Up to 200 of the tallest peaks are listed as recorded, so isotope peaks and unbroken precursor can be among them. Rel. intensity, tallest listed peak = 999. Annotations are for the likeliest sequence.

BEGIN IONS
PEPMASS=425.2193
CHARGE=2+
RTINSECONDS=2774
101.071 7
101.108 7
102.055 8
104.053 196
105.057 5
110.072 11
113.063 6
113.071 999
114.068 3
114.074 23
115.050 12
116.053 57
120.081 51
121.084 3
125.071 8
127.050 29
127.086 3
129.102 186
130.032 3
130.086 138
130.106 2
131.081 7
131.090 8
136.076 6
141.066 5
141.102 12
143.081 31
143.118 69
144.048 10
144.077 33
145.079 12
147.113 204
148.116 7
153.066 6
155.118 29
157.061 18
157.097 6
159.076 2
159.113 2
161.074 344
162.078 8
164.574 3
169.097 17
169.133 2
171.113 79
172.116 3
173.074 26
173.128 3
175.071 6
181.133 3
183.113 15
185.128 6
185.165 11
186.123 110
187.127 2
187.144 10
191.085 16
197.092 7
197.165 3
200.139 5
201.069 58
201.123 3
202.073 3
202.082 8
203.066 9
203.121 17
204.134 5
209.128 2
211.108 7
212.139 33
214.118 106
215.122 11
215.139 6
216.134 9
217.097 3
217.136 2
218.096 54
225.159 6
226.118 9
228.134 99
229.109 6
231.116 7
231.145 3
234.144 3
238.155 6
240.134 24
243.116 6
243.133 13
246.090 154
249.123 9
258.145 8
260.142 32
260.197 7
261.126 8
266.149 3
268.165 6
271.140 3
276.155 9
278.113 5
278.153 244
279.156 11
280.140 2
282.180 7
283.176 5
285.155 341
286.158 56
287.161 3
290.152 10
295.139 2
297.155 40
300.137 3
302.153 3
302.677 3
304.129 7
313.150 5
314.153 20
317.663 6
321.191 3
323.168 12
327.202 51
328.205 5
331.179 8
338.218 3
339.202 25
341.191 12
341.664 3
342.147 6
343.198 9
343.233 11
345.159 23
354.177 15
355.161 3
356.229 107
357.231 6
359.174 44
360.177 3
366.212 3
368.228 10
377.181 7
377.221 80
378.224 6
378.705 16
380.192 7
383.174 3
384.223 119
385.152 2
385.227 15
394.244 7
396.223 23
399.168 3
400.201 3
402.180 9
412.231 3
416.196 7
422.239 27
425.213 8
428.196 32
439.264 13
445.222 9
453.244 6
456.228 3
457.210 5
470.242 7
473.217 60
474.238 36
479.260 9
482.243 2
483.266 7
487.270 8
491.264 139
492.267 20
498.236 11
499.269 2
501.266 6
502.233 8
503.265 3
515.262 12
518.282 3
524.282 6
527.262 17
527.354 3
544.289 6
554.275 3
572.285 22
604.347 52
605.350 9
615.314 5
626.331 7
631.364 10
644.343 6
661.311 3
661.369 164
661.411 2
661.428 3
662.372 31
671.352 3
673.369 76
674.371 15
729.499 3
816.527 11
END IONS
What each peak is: immonium K (101.108), immonium M (104.053), immonium M isotope (105.057), y_1-H2O (129.102), y_1-NH3 (130.086), y_1-H2O isotope (130.106), y_1-NH3 isotope (131.090), y_1 (147.113), y_1 isotope (148.116), a_1 (161.074), a_1 isotope (162.078), a_2 (218.096), b_2 (246.090), y_2-H2O (260.142), y_2-NH3 (261.126), y_2 (278.153), y_2 isotope (279.156), internal GIN (285.155), internal GIN isotope (286.158), internal GIN 2nd isotope (287.161), y_5²⁺ (302.677), internal INV (327.202), internal INV isotope (328.205), a_3 (331.179), internal NVM (345.159), b_3 (359.174), b_3 isotope (360.177), y_3 (377.221), y_3 isotope (378.224), internal GINV (384.223), internal GINV isotope (385.227), a_4 (445.222), b_4 (473.217), y_4-NH3 (474.238), y_4 (491.264), y_4 isotope (492.267), a_5 (544.289), b_5-H2O (554.275), b_5 (572.285), y_5 (604.347), y_5 isotope (605.350), y_6-NH3 (644.343), y_6 (661.369), y_6 isotope (662.372)
Putative peptide: (cam)-MGINVMK, probability 90%
Formula: C35H64N10O10S2
Mass error: -0.9 ppm
Bonds covered: 6 of 6
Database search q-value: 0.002
Protein match: Fatty acid-binding protein, intestinal (Fabp2, P55050)
Location: 22-28
Organism: Mus musculus
Neutral mass: 848.424 Da
Residues the ladder does not order: none

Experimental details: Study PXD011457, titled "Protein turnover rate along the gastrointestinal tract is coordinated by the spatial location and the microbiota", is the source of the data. The sample was obtained from Mus musculus. Digested with trypsin. Fragmentation | HCD.